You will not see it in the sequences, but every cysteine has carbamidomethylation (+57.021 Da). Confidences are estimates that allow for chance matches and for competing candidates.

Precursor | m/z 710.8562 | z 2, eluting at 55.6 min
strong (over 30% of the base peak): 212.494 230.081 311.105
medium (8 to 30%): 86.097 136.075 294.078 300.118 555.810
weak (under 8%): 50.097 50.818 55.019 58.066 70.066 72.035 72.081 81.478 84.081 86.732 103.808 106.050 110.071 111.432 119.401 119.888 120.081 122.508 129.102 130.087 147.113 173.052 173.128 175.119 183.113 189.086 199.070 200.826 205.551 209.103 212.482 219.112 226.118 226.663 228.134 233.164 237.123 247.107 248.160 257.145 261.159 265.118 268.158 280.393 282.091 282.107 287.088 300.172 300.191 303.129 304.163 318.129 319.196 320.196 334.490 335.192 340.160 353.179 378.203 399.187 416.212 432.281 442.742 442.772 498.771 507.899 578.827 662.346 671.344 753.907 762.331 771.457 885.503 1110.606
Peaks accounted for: 147.113 y1; 248.160 y2; 319.196 y3; 432.281 y4; 771.457 y7; 885.503 y8; 1110.606 y10; 555.810 y10^2+; 311.105 b2; 129.102 y1-18; 130.087 y1-17; 498.771 y9-17^2+; 247.107 b2-64; 340.160 internal PQN; 70.066 immonium P; 84.081 immonium K-17; 86.097 immonium L/I; 136.075 immonium Y
Best hit: YM(ox)PQNPELIATK
Probability correct: 90%
Lower-ranked matches: none in contention
Calculated monoisotopic mass: 1419.7068 Da; Cleavages seen: 7 of 11; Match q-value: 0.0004; Protein match: Histone acetyltransferase type B subunit 2 (CNAG_03297, J9VQJ0); Residues: 145-156; Stretches of unproven order: Y1-M2, P3-Q4, P6-L8

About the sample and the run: Organism of origin: Cryptococcus neoformans VNI. Digestion protease: trypsin. Source instrument: Q Exactive HF.